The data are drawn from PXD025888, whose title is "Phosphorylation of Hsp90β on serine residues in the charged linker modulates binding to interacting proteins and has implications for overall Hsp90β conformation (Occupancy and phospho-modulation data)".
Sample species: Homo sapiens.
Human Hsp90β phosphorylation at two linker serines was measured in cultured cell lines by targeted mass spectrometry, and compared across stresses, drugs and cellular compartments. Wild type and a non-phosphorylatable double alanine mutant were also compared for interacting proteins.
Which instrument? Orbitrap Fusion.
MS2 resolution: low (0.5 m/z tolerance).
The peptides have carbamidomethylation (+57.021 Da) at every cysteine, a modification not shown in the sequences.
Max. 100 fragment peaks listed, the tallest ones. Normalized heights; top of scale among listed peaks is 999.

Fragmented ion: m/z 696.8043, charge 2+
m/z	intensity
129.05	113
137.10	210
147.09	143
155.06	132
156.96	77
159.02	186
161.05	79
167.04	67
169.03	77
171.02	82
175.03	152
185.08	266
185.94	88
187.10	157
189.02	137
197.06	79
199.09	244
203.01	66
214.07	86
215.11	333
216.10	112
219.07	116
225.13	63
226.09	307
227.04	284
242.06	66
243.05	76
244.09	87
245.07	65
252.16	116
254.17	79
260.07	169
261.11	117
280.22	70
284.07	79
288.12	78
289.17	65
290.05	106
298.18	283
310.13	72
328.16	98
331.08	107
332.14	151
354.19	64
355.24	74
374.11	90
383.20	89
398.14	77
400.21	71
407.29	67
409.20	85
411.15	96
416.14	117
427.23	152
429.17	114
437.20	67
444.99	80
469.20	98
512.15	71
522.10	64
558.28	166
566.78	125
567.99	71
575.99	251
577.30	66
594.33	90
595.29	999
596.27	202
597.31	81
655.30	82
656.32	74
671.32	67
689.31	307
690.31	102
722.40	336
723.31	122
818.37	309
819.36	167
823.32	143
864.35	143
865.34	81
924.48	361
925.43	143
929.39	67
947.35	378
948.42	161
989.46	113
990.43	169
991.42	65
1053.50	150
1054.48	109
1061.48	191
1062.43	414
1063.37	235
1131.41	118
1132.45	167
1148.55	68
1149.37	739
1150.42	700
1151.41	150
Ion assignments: 185.08 [y(1)] | 298.18 [y(2)] | 427.23 [y(3)] | 558.28 [y(4)] | 689.31 [y(5)] | 818.37 [y(6)] | 947.35 [y(7)] | 1062.43 [y(8)] | 1149.37 [y(9)] | 244.09 [b(3)] | 331.08 [b(4)] | 167.04 [y(1)-H2O] | 280.22 [y(2)-H2O] | 409.20 [y(3)-H2O] | 671.32 [y(5)-H2O] | 929.39 [y(7)-H2O] | 1131.41 [y(9)-H2O] | 1132.45 [y(9)-NH3] | 226.09 [b(3)-H2O] | 690.31 [y(5) isotope] | 819.36 [y(6) isotope] | 948.42 [y(7) isotope] | 1063.37 [y(8) isotope]
Best hit: GSVSDEEMMELR[+10.0083]
Certainty: near certain
Mods: a heavy SILAC label on R12 | Chemical formula: C48[13C]6H91N11[15N]4O23S2 | Precursor error: +0.3 ppm | Cleavages seen: 9 of 11 | From protein: Plastin-2 (LCP1, P13796) | Protein positions: 4-15 | Taxon: Homo sapiens | Precursor neutral mass: 1391.594 Da